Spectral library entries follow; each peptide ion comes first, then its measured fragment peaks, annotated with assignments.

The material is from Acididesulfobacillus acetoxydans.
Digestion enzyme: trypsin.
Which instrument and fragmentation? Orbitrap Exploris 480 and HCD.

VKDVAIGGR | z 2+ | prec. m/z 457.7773
  102.056:6
  112.088:6 (immonium R-NH3)
  113.071:3
  115.087:4
  120.081:4
  129.103:100
  129.115:5 (immonium R)
  136.076:4
  143.119:4
  158.093:6 (y1-NH3)
  175.120:50 (y1)
  186.126:3
  213.089:4
  215.141:6
  228.172:5 (b2)
  232.143:5 (y2)
  244.130:2 (internal KD)
  253.168:4
  272.127:4
  283.179:3
  286.194:2
  289.165:6 (y3)
  300.120:4
  325.191:3 (b3-H2O)
  336.677:3
  337.185:3
  343.202:9 (b3)
  371.195:7
  379.251:3
  399.732:7 (y8-NH3++)
  402.247:8 (y4)
  408.242:31 (y8++)
  418.208:6
  419.239:3
  427.247:4
  439.240:3
  440.240:11
  441.216:5
  441.272:3
  448.744:23
  449.249:25
  473.287:23 (y5)
  502.277:5
  572.355:26 (y6)
  586.344:3
  612.349:3
  631.260:5
  646.317:7
  672.330:5
  687.383:85 (y7)
  702.395:8
  725.649:3
  739.411:7
  741.395:7
  759.399:4
  785.404:4
  801.355:4
  815.479:6 (y8)
  816.443:3
  817.426:10
Confidence in the match: 0.99